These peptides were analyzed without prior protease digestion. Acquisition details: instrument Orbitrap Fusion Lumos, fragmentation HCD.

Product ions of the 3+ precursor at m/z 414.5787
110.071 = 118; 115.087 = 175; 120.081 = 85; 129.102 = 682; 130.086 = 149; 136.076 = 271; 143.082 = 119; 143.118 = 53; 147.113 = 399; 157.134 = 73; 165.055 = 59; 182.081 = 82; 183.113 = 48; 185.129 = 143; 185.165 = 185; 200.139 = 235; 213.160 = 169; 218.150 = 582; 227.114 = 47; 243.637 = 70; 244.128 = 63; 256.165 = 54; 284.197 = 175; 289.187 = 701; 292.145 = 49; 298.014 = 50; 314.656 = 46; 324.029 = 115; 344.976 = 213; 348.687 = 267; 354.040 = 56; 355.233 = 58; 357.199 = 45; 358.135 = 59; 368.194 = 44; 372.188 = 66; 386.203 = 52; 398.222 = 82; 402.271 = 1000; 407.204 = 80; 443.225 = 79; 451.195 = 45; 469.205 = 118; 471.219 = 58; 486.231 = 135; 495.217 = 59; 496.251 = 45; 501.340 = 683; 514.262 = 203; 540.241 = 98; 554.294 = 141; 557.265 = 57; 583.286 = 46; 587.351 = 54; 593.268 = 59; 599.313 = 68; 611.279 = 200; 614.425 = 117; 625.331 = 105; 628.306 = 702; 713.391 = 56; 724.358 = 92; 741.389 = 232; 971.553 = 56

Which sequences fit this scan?
1) AAKDGANIVIAAK [0.99]

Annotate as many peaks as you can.
a2 = 115.087, y1-H2O = 129.102, y1-NH3 = 130.086, b2 = 143.082, y1 = 147.113, int. IA-CO = 157.134, int. IA = 185.129, int. IV-CO = 185.165, y2-H2O = 200.139, int. IV = 213.160, y2 = 218.150, int. KD = 244.128, int. IAA = 256.165, int. VIA = 284.197, y3 = 289.187, b7++ = 314.656, int. VIAA = 355.233, int. DGAN = 358.135, b4-H2O = 368.194, int. AKDG = 372.188, b4 = 386.203, y4 = 402.271, b5 = 443.225, b6-H2O = 496.251, y5 = 501.340, b6 = 514.262, b7-NH3 = 611.279, y6 = 614.425, b7 = 628.306, a8 = 713.391, b8-NH3 = 724.358, b8 = 741.389, y10 = 971.553

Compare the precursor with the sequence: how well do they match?
Calculated m/z 414.5786 implies an error of +0.3 ppm.